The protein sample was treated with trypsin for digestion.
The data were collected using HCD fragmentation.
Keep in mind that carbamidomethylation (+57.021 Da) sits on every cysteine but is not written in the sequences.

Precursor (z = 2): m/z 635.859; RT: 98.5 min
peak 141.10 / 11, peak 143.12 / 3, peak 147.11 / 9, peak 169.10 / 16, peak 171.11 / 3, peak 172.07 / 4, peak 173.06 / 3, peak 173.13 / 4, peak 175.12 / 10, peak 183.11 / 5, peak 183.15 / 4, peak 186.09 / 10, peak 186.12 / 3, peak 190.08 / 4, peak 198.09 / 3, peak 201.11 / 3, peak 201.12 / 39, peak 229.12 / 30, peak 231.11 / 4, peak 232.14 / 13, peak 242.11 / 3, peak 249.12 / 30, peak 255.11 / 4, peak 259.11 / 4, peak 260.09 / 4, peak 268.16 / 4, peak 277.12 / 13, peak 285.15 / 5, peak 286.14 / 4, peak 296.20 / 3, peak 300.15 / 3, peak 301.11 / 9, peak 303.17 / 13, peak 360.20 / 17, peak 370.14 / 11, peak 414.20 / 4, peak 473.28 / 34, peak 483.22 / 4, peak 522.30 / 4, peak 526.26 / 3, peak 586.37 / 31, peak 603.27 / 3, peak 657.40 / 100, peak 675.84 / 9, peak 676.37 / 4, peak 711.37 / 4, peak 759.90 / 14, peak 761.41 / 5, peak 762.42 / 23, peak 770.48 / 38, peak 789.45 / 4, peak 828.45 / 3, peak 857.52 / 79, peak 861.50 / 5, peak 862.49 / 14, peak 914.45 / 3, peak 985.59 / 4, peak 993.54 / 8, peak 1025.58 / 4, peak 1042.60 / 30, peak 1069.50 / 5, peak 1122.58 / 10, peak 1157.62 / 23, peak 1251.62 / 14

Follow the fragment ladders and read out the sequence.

The 2+ precursor at m/z 635.859 corresponds to a neutral mass of 1269.703 Da.

y ladder, read from the C-terminal end, beginning with water plus a proton (19.018):
y1 175.12: +156.10 = R
y2 232.14: +57.02 = G
y3 360.20: +128.06 = Q
y4 473.28: +113.08 = L/I
y5 586.37: +113.09 = L/I
y6 657.40: +71.03 = A
y7 770.48: +113.08 = L/I
y8 857.52: +87.04 = S
y10 1042.60: +185.08 = a gap (could be A + N, or G + Q, in either order)
y11 1157.62: +115.02 = a mass that would fit D
Step from the final y ion to the whole peptide (MH+): 113.09 = L/I

b ladder as read from the N-terminus, with a proton (1.007) as the base:
b2 229.12: +228.11 = a gap (could be D + L/I, or E + V, or M + P, in either order)
b3 286.14: +57.02 = G
b4 414.20: +128.06 = Q

Partial sequence: L[115.02]GQSLALLQGR. Any L could be I.

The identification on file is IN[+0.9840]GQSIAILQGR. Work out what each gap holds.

Gap 115.02 -> N[+0.9840] (115.027)
Calculated mass 1269.704 Da; observed 1269.703 Da.

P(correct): 99%
Fragment assignments:
m/z 173.06: internal-N[+0.9840]G
m/z 175.12: y1
m/z 186.09: internal-GQ
m/z 201.12: a2
m/z 229.12: b2
m/z 232.14: y2
m/z 286.14: b3
m/z 301.11: internal-N[+0.9840]GQ
m/z 360.20: y3
m/z 414.20: b4
m/z 473.28: y4
m/z 483.22: b5-H2O
m/z 586.37: y5
m/z 657.40: y6
m/z 770.48: y7
m/z 857.52: y8
m/z 1025.58: y10-NH3
m/z 1042.60: y10
m/z 1157.62: y11